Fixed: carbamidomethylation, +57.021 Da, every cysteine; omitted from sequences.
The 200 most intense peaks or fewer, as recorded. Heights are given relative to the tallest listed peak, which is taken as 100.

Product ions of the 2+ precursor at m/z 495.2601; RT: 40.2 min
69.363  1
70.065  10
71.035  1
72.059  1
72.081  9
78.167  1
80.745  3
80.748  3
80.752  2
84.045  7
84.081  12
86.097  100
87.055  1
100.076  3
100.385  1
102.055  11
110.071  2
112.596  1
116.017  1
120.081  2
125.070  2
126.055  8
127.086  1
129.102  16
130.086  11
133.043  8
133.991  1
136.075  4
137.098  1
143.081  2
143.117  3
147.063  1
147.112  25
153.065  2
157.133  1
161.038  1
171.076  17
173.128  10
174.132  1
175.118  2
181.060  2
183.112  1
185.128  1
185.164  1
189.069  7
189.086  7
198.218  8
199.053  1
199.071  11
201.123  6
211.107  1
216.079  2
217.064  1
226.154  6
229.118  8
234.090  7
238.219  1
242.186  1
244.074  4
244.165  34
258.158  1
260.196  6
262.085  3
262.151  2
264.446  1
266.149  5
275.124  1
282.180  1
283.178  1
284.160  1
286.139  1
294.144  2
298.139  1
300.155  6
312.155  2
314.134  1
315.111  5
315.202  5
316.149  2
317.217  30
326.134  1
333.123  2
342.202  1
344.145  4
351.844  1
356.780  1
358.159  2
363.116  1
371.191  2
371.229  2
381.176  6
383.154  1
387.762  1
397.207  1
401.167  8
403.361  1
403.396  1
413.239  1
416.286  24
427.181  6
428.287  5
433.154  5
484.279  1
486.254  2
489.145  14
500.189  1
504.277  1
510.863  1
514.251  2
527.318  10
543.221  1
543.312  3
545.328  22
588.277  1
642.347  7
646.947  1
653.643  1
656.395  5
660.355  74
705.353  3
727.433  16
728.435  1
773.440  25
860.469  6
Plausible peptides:
- ESLDEVGLK | 99%
Modifications: none; Elemental formula: C42H72N10O17; Precursor mass error: -2.1 ppm; Observed mass: 988.506 Da; Order taken from the database: none
Fragment annotation:
147.11  y(1)
260.20  y(2)
317.22  y(3)
416.29  y(4)
545.33  y(5)
660.36  y(6)
773.44  y(7)
860.47  y(8)
129.10  y(1)-H2O
130.09  y(1)-NH3
242.19  y(2)-H2O
527.32  y(5)-H2O
642.35  y(6)-H2O
199.07  b(2)-H2O
312.16  b(3)-H2O
427.18  b(4)-H2O
102.06  a(1)
189.09  a(2)
486.25  parent-H2O++
173.13  int. SL-CO
183.11  int. SL-H2O
201.12  int. SL
229.12  int. LD
286.14  int. EVG
298.14  int. SLD-H2O
316.15  int. SLD
326.13  int. DEV-H2O
344.15  int. DEV
358.16  int. LDE
401.17  int. DEVG
72.08  V immonium
84.05  E-H2O immonium
84.08  K-NH3 immonium
86.10  L/I immonium
174.13  int. SL-CO isotope
Another precursor seems to contribute: CTALDLAPK/2 at m/z 494.76, with y(2) 244.17, b(2) 262.09, y(3) 315.20, b(3) 333.12, y(4) 428.29, y(5) 543.31, y(6) 656.40, y(7) 727.43

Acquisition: Taxonomy: Schistosoma mansoni. Sample details: material: esophageal fragment of adult worm; time: adult, 45 days after mouse infection. The proteins were cleaved with trypsin. Instrument: Q Exactive HF.